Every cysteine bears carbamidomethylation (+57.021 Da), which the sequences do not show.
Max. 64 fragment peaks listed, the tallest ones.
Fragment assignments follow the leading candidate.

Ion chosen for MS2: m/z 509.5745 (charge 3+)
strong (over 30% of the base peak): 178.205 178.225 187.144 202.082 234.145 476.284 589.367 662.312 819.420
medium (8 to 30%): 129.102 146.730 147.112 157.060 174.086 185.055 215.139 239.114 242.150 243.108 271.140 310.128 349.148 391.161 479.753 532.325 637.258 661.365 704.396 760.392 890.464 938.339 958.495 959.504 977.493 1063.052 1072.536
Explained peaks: 129.10 y1-H2O | 147.11 y1 | 174.09 a2 | 185.06 b2-NH3 | 202.08 b2 | 234.15 y2 | 349.15 b3 | 476.28 y3 | 589.37 y4 | 637.26 b6 | 704.40 y5 | 819.42 y6 | 890.46 y7 | 938.34 b9 | 977.49 y8
ID: SNFSNSADDIK(+114.04)SK
Certainty: 99%
Modified residues: a diglycine remnant of ubiquitin on K11; Molecular formula: C62H99N19O26; Mass error: +0.5 ppm; Intensity explained: 53%; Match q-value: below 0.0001; Measured neutral mass: 1525.702 Da; Residues the ladder does not order: S1-N2, S4-N5

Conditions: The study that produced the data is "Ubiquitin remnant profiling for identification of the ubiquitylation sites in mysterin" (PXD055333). The sample derives from Homo sapiens. The sample: strain: HEK293T; material: cells; genotype: mysterin RING finger mutant (H4014N) overexpression; extract: K-ε-GG ubiquitin remnant peptide enrichment. The protease used was trypsin. The spectra come from Orbitrap Fusion Lumos, and fragmentation was by HCD.